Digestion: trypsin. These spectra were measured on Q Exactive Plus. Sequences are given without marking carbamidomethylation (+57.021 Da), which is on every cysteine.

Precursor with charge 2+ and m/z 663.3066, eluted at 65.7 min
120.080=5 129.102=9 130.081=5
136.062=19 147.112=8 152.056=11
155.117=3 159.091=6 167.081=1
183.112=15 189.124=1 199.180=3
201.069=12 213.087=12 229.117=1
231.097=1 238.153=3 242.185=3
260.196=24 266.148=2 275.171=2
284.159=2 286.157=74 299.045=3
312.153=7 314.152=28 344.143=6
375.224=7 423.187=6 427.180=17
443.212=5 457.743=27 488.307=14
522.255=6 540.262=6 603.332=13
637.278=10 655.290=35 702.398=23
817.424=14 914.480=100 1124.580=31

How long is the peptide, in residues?
Number of residues: 11.

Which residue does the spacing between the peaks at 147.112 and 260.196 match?
The interval measures 113.084 and matches leucine or isoleucine (L/I), residue mass 113.084.

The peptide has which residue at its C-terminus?
It is lysine (K).

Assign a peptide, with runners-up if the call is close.
- MS[+79.9663]LPDVDLDLK, very high, 99%

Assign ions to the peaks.
y1-H2O 129.102
y1 147.112
b2-H3PO4 201.069
internal PD 213.087
internal DL 229.117
y2-H2O 242.185
y2 260.196
b2 299.045
internal PDV 312.153
b3-H3PO4 314.152
internal DLD 344.143
y3 375.224
internal PDVD 427.180
internal DVDL 443.212
y8²⁺ 457.743
y4 488.307
internal PDVDL 540.262
y5 603.332
internal PDVDLD 655.290
y6 702.398
y7 817.424
y8 914.480

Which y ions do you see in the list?
y1, y2, y3, y4, y5, y6, y7 and y8.

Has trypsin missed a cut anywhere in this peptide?
None present.

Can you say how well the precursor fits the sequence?
That is an error of +0.1 ppm, since the calculated m/z is 663.3066.